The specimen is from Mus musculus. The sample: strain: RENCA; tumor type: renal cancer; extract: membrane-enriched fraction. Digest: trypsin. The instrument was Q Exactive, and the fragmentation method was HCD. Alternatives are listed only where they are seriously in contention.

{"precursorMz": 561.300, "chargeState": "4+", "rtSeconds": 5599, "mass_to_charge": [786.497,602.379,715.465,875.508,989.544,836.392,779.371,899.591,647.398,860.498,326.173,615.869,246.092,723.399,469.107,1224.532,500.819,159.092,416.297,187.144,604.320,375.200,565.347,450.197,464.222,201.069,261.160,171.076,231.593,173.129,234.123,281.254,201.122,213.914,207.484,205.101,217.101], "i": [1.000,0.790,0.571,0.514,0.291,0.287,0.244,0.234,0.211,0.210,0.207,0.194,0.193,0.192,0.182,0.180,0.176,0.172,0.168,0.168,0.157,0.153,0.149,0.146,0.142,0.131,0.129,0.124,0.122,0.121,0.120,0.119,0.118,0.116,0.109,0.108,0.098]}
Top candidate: ESTIHTQGC(+57.02)VETIAIWLRK [90%]
Modifications: carbamidomethylation on C9; Chemical formula: C98H160N28O30S; Calculated monoisotopic mass: 2241.1576 Da; Intensity explained: 50%; Protein: CD63 antigen (Cd63, P41731); Order taken from the database: E1-Q7, G8-V10, L17-K19
Marked peaks: 786.497 -> y(6), 602.379 -> y(4), 715.465 -> y(5), 836.392 -> b(8)-H2O, 779.371 -> b(7)-H2O, 899.591 -> y(7), 723.399 -> y(12)^2+, 1224.532 -> b(11)-H2O, 500.819 -> y(8)^2+, 159.092 -> immonium W, 416.297 -> y(3), 565.347 -> y(9)^2+